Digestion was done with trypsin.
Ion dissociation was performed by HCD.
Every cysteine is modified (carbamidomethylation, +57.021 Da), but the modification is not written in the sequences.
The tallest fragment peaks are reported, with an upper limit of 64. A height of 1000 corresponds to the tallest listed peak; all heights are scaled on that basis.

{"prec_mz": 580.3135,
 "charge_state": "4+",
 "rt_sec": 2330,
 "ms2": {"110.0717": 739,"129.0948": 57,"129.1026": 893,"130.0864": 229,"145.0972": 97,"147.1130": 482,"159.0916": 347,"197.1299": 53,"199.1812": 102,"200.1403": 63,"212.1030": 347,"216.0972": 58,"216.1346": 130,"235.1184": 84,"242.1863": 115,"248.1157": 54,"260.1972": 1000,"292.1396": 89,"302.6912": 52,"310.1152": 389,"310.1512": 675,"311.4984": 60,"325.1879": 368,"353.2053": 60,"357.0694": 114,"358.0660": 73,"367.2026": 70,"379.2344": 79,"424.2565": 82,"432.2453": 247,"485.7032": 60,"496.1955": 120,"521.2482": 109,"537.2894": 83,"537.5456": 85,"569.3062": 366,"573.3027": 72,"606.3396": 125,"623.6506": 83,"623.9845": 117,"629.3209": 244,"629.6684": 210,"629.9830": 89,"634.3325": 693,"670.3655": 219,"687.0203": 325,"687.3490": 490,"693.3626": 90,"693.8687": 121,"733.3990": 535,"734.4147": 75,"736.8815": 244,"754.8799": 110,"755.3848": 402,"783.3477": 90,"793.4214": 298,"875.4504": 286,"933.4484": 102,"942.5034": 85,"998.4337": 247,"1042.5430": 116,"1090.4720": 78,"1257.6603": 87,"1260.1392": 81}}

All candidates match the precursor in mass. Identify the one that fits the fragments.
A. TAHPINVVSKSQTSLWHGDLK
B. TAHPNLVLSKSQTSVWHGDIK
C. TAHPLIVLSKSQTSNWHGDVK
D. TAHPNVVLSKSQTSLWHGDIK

Candidate B, TAHPNLVLSKSQTSVWHGDIK. Tally of matched b and y ions: 14 for A, 18 for B, 4 for C and 11 for D.

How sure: confident
Matched peaks:
- 260.1972: y2
- 129.1026: y1-H2O
- 110.0717: imm H
- 634.3325: b6
- 310.1512: b3
- 733.3990: b7
- 687.3490: b19+++ isotope
- 147.1130: y1
- 755.3848: y6
- 310.1152: internal HGD
- 325.1879: internal PNL
- 569.3062: y5
- 159.0916: imm W
- 212.1030: internal PN
- 687.0203: b19+++
- 793.4214: y14++
- 432.2453: y4
- 736.8815: y13++
- 629.3209: y11++
- 130.0864: y1-NH3
- 670.3655: y18+++
- 629.6684: b17+++
- 216.1346: internal SK
- 606.3396: a6
- 693.8687: y12++ isotope
- 496.1955: internal WHGD
- 1042.5430: y9
- 242.1863: y2-H2O
- 521.2482: b5
- 145.0972: a2
- 693.3626: y12++
- 292.1396: b3-H2O
- 235.1184: internal HP
- 537.2894: y19++++
- 424.2565: internal PNLV
- 367.2026: b7++
- 216.0972: internal SQ